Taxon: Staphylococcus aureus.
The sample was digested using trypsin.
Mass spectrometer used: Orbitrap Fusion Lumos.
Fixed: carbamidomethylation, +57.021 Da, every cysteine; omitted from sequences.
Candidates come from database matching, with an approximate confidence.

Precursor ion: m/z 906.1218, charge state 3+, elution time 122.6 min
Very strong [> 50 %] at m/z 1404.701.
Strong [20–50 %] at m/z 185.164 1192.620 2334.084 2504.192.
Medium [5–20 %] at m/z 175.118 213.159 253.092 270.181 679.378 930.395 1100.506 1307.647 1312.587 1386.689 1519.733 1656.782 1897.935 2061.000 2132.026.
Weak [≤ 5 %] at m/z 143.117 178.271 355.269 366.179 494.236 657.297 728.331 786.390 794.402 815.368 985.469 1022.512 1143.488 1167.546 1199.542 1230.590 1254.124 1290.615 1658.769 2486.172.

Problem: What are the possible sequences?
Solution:
1. IVGISDAYGALHDPN[Deamidated]GLDIDYLLDR: 99%

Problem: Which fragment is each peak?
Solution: y1 at 175.118, a2 at 185.164, b2 at 213.159, internal HD at 253.092, b3 at 270.181, internal LHD at 366.179, y5 at 679.378, y6 at 794.402, y8 at 1022.512, y21^2 at 1167.546, y10 at 1192.620, y11-17 at 1290.615, y11 at 1307.647, y12-18 at 1386.689, y12 at 1404.701, y13 at 1519.733, y14 at 1656.782, y17 at 1897.935, y18 at 2061.000, y19 at 2132.026, y21 at 2334.084, y23-18 at 2486.172, y23 at 2504.192

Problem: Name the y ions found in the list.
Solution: y1, y5, y6, y8, y10, y11, y12, y13, y14, y17, y18, y19, y21 and y23.

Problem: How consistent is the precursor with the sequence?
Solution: The expected m/z is 906.1203, making the error +1.6 ppm.